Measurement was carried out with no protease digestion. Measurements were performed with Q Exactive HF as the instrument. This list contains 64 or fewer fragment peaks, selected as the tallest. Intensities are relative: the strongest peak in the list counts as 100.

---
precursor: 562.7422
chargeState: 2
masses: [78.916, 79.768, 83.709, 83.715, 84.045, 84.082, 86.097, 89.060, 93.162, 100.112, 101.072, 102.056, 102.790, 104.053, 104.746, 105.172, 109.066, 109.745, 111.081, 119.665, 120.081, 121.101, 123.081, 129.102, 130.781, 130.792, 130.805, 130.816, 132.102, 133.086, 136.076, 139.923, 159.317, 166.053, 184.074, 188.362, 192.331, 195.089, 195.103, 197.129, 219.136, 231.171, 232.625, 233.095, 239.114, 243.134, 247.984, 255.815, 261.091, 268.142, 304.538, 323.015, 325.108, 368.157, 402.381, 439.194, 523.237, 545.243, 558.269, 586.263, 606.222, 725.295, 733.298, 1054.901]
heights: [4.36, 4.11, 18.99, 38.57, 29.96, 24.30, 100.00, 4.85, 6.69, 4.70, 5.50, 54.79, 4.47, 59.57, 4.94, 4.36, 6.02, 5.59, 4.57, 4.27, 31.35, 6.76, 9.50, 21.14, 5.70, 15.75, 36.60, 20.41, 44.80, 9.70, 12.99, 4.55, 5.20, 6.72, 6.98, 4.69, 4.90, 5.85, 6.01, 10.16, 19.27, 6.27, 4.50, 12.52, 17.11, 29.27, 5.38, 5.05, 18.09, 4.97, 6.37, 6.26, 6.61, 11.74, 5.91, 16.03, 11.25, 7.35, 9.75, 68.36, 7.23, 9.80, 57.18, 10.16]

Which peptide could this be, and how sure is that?
THEAFM[Oxidation]MEL [98%]

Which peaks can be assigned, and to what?
132.10 -> y1; 239.11 -> b2; 368.16 -> b3; 439.19 -> b4; 586.26 -> b5; 733.30 -> b6; 243.13 -> y2-H2O; 558.27 -> a5; 233.10 -> int(ME-CO); 261.09 -> int(ME); 84.05 -> Imm-E-H2O; 86.10 -> Imm-L/I; 102.06 -> Imm-E; 104.05 -> Imm-M; 120.08 -> Imm-F

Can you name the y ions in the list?
y1.

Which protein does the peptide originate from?
Utrophin (UTRN, P46939), residues 351 to 359.